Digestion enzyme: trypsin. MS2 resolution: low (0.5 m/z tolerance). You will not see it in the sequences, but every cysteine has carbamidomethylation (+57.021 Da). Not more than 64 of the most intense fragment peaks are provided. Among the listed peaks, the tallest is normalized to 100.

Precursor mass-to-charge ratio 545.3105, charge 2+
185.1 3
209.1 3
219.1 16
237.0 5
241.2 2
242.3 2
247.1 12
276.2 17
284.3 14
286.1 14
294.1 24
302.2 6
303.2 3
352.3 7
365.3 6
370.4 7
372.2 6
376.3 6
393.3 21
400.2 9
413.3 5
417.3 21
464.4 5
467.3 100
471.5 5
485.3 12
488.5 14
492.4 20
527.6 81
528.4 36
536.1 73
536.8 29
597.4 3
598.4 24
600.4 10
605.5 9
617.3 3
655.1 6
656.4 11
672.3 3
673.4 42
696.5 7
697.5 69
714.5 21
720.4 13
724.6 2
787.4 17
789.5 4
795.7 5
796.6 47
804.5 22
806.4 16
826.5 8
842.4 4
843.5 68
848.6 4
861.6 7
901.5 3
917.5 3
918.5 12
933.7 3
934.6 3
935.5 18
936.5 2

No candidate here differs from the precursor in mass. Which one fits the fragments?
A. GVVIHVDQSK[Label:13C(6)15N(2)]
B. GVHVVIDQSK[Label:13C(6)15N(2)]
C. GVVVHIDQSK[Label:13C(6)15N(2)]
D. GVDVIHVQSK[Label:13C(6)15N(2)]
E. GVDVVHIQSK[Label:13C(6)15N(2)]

The answer is GVHVVIDQSK[Label:13C(6)15N(2)], option B. Series b and y, matched ions: 11 for A, 17 for B, 14 for C, 8 for D and 7 for E.

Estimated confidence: confident, 99%
Peak identities: 242.3 = y2, 370.4 = y3, 485.3 = y4, 598.4 = y5, 697.5 = y6, 796.6 = y7, 933.7 = y8, 294.1 = b3, 393.3 = b4, 492.4 = b5, 605.5 = b6, 720.4 = b7, 848.6 = b8, 935.5 = b9, 352.3 = y3-H2O, 276.2 = b3-H2O, 376.3 = b4-NH3, 917.5 = b9-H2O, 918.5 = b9-NH3, 365.3 = a4, 464.4 = a5, 467.3 = y8++ or y4-H2O, 536.1 = parent-H2O++, 936.5 = b9 M+1